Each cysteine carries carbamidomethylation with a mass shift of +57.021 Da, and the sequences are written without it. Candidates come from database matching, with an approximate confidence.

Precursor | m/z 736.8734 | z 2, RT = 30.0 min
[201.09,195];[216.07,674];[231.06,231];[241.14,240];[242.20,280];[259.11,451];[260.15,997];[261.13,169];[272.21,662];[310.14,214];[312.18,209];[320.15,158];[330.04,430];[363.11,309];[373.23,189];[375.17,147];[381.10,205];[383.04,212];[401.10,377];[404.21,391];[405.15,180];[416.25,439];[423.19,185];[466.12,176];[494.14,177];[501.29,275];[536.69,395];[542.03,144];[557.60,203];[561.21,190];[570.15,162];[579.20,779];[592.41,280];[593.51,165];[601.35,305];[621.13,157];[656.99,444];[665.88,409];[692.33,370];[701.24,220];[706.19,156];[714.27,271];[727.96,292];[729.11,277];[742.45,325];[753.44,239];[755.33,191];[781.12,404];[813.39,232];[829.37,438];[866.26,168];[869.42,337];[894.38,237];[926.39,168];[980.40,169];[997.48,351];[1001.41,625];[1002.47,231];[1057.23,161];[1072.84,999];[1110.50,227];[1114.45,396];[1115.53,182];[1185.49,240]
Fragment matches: 260.15: y2, 416.25: y4, 579.20: y5, 692.33: y6, 829.37: y7, 1001.41: y9, 536.69: y10(2+), 601.35: y11(2+), 665.88: y12(2+), 701.24: y13(2+), 272.21: b3, 401.10: b4, 781.12: b8, 894.38: b9, 1057.23: b10, 1114.45: b11, 242.20: y2-H2O, 561.21: y5-H2O, 926.39: y8-H2O, 383.04: b4-H2O, 373.23: a4, 501.29: y9(2+) or a6, 727.96: prec-H2O(2+), 1002.47: y9 13C, 1115.53: b11 13C
Proposed sequence: AAEEAGDHIYGVIK [very strong]
Modified residues: none | Calculated monoisotopic mass: 1471.7307 Da | Mass error: +1.0 ppm | Matched intensity: 47% | Bonds covered: 11 of 13 | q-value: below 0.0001

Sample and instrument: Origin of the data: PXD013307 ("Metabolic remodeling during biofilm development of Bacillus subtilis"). The sample under study is from Bacillus subtilis subsp. subtilis NCIB 3610 = ATCC 6051 = DSM 10. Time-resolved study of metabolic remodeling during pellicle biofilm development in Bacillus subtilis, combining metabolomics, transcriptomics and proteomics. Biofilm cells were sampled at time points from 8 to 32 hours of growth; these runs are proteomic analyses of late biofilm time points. Conditions of this sample: strain: NCIB 3610; material: pellicle biofilm cells; time: 28 h. Cleavage enzyme: trypsin. Method used for fragmentation: HCD. Fragment masses are of low resolution, good to about 0.5 m/z.